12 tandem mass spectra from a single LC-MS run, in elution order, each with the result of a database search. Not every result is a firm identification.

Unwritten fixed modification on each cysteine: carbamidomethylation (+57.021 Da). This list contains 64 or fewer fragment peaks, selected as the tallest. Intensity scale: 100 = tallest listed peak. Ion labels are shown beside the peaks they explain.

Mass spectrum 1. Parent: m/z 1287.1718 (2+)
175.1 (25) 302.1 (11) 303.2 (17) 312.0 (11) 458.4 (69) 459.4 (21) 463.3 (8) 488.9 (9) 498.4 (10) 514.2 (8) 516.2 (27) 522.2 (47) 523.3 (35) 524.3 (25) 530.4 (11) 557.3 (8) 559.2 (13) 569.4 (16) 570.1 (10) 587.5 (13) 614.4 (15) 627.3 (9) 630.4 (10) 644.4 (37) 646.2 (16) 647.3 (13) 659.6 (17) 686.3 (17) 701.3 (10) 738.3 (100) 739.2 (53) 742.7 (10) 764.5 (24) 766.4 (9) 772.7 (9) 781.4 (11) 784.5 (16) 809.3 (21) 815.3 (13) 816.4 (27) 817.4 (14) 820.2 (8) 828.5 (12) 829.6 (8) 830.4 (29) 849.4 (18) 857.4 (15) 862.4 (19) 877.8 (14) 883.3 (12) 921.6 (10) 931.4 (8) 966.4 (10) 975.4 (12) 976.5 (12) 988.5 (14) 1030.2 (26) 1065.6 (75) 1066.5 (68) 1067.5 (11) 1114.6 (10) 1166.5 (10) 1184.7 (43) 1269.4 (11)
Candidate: unknown
Neutral mass: 2572.329 Da

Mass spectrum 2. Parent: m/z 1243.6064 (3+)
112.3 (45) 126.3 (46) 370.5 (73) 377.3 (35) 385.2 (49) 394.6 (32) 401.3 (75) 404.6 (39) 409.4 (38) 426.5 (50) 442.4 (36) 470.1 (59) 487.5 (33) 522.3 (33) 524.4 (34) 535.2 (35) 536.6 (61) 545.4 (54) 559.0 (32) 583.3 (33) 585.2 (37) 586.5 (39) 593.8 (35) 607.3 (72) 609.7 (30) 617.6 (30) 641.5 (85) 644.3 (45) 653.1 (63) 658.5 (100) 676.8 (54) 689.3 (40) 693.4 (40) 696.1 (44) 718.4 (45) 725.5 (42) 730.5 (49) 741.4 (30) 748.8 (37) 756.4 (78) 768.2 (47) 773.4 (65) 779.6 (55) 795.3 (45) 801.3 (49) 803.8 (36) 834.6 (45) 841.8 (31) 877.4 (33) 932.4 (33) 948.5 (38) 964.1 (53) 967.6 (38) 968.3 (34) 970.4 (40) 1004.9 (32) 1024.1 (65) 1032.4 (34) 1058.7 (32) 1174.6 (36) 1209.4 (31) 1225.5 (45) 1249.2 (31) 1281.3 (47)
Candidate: none found
Neutral mass: 3727.797 Da

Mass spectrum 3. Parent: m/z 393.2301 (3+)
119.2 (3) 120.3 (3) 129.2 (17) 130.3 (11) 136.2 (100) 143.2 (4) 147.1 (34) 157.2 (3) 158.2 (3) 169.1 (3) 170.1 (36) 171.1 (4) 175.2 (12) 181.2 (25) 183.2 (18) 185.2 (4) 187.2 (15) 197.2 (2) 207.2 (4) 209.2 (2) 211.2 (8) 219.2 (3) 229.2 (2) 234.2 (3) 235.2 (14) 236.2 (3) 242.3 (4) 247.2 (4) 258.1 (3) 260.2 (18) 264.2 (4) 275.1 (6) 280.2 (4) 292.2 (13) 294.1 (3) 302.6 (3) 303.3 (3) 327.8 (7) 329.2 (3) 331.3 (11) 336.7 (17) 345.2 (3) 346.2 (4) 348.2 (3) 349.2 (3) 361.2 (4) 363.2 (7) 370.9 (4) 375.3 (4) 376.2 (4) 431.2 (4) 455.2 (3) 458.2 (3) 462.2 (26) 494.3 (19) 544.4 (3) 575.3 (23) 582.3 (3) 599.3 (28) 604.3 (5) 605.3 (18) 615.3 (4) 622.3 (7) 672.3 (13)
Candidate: unknown
Neutral mass: 1176.668 Da

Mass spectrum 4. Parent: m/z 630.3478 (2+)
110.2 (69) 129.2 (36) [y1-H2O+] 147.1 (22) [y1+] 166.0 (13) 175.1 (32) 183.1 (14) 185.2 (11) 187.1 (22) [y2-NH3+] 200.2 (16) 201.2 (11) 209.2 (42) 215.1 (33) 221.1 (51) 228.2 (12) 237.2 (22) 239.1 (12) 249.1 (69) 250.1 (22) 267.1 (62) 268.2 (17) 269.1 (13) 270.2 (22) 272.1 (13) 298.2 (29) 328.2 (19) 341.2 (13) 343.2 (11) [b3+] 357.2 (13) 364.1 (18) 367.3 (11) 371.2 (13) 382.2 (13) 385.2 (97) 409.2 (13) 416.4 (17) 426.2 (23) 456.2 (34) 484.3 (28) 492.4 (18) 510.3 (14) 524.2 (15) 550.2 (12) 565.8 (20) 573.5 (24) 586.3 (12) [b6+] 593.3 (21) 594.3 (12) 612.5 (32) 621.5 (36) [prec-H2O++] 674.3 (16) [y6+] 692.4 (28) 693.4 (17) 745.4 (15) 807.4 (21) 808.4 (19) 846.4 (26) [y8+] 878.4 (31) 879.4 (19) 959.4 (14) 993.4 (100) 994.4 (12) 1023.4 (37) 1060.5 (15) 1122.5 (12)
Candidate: KLTAGDRWAGGK
Confidence in the match: 0.45
Neutral mass: 1258.681 Da

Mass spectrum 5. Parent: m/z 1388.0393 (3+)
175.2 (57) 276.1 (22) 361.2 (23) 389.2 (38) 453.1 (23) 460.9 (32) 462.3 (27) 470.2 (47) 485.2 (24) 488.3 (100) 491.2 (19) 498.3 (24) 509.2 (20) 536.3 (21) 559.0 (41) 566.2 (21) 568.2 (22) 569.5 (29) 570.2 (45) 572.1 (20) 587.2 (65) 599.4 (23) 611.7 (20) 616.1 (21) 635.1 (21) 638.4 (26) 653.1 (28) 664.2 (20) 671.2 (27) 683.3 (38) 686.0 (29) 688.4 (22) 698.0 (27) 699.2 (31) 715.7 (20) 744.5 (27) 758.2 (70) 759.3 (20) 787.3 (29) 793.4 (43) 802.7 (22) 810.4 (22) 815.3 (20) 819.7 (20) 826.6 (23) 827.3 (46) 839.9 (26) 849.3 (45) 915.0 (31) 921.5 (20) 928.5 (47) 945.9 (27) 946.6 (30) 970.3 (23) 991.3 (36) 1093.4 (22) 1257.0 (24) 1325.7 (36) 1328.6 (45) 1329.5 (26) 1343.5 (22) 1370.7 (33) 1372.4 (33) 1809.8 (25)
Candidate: none found
Neutral mass: 4161.096 Da

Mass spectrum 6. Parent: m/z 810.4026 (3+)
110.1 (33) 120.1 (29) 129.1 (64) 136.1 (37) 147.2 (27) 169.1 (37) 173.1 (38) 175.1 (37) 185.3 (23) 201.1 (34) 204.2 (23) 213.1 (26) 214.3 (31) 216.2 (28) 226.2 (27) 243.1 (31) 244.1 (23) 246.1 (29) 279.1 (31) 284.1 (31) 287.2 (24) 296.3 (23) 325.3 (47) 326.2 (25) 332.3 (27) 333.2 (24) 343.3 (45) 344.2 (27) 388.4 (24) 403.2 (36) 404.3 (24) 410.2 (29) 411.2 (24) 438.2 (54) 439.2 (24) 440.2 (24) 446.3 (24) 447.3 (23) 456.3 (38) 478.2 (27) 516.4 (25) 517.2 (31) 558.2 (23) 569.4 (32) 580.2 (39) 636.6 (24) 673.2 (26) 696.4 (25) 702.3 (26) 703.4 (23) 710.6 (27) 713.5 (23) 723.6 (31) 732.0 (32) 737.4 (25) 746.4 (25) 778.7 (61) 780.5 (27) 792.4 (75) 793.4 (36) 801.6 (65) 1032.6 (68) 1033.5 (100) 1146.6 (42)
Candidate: unknown
Neutral mass: 2428.186 Da

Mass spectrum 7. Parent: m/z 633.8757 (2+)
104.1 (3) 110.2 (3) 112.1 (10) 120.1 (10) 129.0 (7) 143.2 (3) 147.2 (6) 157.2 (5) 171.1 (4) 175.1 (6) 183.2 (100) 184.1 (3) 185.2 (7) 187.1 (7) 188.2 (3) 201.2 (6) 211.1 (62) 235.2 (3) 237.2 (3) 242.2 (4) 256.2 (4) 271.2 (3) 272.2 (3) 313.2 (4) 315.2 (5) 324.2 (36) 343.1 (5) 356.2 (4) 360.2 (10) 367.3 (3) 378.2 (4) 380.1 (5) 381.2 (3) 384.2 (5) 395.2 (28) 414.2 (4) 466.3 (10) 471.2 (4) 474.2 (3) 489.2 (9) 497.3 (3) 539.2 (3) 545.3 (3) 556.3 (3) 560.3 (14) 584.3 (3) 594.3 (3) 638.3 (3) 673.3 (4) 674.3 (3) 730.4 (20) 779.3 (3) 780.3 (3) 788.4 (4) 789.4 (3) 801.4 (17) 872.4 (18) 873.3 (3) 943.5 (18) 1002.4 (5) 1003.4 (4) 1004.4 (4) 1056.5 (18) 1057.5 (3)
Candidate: no peptide assigned
Neutral mass: 1265.737 Da

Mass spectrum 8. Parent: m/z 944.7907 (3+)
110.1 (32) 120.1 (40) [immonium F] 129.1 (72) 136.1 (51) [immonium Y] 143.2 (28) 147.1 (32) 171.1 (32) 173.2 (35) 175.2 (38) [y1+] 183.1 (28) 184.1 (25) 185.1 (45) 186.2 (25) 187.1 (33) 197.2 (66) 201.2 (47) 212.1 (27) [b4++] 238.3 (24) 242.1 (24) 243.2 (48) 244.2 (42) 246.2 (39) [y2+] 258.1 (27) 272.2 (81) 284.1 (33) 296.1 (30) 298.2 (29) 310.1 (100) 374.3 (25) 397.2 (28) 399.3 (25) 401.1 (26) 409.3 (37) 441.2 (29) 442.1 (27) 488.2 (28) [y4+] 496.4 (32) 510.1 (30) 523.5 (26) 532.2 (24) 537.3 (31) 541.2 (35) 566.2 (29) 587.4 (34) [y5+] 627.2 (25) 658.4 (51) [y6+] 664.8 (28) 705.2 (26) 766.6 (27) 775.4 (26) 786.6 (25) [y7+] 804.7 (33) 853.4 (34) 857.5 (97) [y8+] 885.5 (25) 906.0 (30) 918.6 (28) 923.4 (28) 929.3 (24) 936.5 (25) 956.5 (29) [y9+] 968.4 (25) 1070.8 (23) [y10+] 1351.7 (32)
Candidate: ASYTM[Oxidation]EFLKYDDAPNNVAQAVIEAR
Confidence in the match: 0.90
Elemental formula: C124H190N32O42S
Neutral mass: 2831.350 Da

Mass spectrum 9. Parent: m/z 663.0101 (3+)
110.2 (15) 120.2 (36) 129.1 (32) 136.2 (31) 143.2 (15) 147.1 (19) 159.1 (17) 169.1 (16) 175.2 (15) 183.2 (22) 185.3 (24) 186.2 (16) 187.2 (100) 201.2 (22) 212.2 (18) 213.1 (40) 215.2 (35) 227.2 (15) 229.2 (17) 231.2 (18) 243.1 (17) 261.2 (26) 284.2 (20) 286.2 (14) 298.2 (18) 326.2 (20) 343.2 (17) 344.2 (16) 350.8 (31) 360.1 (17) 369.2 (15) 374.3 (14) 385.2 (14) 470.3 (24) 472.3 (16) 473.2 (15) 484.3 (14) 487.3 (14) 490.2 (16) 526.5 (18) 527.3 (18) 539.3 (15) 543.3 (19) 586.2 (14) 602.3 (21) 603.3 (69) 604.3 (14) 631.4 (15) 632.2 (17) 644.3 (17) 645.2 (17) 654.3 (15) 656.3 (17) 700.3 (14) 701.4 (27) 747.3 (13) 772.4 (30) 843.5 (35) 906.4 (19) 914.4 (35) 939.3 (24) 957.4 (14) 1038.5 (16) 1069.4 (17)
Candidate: unidentified
Neutral mass: 1986.008 Da

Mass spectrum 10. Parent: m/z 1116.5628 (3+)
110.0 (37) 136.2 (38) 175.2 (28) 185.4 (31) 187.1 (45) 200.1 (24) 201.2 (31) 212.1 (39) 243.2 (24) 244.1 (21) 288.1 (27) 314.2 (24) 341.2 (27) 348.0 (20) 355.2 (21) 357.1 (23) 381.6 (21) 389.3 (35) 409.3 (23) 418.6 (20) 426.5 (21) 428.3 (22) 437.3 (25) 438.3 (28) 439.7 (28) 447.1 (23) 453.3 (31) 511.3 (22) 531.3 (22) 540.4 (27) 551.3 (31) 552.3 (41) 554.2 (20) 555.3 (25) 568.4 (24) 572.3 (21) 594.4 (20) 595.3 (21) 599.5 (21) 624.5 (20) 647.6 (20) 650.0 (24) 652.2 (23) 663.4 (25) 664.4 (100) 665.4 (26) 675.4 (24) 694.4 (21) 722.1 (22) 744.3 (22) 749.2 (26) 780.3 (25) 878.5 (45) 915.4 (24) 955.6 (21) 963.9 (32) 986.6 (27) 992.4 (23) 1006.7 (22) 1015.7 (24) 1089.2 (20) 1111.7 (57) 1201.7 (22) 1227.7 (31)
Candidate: no confident match
Neutral mass: 3346.667 Da

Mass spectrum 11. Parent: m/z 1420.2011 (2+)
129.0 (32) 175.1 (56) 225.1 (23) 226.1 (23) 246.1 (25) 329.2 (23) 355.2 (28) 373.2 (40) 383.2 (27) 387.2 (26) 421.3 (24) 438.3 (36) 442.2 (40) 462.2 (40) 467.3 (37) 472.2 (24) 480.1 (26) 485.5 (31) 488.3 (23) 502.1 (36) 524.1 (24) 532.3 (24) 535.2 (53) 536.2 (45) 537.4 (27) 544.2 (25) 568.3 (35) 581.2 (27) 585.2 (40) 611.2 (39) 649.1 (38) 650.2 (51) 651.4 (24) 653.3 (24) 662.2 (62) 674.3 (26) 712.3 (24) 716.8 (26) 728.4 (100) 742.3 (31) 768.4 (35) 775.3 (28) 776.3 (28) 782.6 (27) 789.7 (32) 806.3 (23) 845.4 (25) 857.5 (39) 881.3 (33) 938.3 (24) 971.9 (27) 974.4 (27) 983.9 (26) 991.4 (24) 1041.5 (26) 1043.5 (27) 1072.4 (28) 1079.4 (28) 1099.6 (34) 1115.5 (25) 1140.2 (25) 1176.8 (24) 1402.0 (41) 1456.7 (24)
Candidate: no confident match
Neutral mass: 2838.388 Da

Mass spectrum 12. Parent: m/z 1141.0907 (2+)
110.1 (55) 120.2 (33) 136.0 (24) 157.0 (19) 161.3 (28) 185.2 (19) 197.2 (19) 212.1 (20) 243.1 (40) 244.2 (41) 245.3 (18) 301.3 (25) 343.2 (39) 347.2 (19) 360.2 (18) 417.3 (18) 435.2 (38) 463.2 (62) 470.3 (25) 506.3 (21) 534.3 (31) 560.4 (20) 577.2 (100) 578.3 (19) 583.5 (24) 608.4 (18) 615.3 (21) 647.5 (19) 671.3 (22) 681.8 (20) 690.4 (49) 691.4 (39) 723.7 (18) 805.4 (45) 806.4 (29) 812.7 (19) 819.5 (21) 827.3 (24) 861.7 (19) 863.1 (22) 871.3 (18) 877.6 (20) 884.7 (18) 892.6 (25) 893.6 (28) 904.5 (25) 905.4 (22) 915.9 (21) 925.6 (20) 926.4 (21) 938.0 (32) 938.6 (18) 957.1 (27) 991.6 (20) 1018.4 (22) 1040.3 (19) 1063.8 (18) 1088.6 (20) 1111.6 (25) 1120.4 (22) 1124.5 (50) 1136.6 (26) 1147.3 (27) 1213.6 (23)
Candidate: no reliable match
Neutral mass: 2280.167 Da

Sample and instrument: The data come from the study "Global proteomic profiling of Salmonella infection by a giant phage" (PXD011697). Sample origin: Salmonella phage SPN3US. Sample details: material: cells; medium: M9CA medium with glucose. Proteins were proteolysed with trypsin. The experiment used Orbitrap Fusion Lumos as its mass spectrometer. Fragment masses are of low resolution, good to about 0.5 m/z.